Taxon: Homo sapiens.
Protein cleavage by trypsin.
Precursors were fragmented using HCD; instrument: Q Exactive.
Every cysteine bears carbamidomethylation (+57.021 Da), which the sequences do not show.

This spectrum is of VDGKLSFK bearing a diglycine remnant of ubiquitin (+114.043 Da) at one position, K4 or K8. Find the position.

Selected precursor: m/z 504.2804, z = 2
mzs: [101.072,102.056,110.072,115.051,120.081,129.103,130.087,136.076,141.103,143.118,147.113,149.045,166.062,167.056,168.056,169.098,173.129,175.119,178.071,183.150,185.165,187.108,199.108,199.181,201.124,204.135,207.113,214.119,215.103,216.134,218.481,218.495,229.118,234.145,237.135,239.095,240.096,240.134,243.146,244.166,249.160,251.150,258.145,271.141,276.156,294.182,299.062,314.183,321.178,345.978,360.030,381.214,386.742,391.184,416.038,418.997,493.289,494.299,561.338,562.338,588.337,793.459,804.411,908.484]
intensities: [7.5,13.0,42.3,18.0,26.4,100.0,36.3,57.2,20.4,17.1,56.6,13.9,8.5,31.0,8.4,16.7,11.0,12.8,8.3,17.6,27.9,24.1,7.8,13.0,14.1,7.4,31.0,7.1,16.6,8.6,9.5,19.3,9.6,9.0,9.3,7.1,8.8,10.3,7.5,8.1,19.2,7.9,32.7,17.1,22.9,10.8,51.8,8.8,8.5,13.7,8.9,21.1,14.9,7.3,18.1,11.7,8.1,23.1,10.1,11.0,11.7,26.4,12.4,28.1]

On the basis of y1 at 147.113, y3 at 381.214 and y4 at 494.299, the site that fits is K4, not K8. It sits on K4: VDGK[GG]LSFK.

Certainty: 99%
What each peak is:
- 147.11: y1 +K
- 294.18: y2 +F
- 381.21: y3 +S
- 494.30: y4 +L
- 793.46: y6 +GK[GG]
- 908.48: y7 +D
- 215.10: b2 +VD
- 129.10: y1-H2O
- 130.09: y1-NH3
- 187.11: a2
- 120.08: immonium F